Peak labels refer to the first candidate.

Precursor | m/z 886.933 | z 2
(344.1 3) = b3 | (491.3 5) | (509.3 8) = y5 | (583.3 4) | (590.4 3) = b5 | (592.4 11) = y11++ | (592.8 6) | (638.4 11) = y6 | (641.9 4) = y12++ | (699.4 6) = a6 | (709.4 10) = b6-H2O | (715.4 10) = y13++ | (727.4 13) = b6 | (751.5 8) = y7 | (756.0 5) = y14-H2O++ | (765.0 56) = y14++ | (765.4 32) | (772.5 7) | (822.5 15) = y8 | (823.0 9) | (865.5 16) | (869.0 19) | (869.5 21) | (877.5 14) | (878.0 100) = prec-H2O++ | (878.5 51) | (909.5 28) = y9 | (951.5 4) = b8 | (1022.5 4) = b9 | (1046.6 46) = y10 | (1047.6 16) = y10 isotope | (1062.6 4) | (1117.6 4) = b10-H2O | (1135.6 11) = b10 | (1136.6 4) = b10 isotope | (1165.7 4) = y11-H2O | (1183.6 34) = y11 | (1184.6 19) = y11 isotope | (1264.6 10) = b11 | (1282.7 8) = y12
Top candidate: EDVFVHHSAIEGTGFK (99%)
Mods: none; Formula: C80H117N21O25; Matched intensity: 71%; Backbone bonds with an ion: 10 of 15; Protein's organism: Acidithiobacillus caldus; Neutral mass: 1771.851 Da

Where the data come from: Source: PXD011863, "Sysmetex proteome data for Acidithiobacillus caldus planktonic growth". The sample under study is from Acidithiobacillus caldus. Conditions of this sample: material: planktonic cells. For digestion, trypsin was used. The measurements were made on LTQ Orbitrap Elite. The fragment scans are low resolution (about ±0.5 m/z).